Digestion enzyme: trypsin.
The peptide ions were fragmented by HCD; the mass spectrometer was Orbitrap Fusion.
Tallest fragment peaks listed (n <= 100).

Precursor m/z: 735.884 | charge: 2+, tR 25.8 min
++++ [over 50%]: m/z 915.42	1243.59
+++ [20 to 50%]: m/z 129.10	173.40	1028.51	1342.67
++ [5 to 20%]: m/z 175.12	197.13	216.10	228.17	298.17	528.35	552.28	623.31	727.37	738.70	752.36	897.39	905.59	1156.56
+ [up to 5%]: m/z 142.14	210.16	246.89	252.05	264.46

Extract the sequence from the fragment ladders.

From precursor m/z 735.884 and charge 2+, the neutral mass comes to 1469.753 Da.

Start at 19.018 (water plus a proton) and follow the y series from the C-terminus:
y1 175.12: +156.10 = R
y(n) 552.28: +377.16 = a stretch that the mass alone does not identify
y(n) 623.31: +71.03 = A
y(n) 752.36: +129.05 = E
y(n) 915.42: +163.06 = Y
y(n) 1028.51: +113.09 = L/I
y(n) 1156.56: +128.05 = Q
y(n) 1243.59: +87.03 = S
y(n) 1342.67: +99.08 = V
Intact peptide (MH+) less the final y ion: 128.09 = K

Reading, N- to C-terminus: KVSQLYEA{377.16}R (unresolved stretches are given as masses). L is written for L/I.

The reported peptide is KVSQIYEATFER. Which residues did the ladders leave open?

377.16: TFE, 377.159 by calculation
The whole peptide comes to 1469.751 Da, against 1469.753 measured.

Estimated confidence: near certain
Explained peaks: y1 = 175.12; b2-H2O = 210.16; int. SQ = 216.10; b2 = 228.17; b3-NH3 = 298.17; y4 = 552.28; y5 = 623.31; precursor-NH3(2+) = 727.37; y6 = 752.36; y7 = 915.42; y8 = 1028.51; y9 = 1156.56; y10 = 1243.59; y11 = 1342.67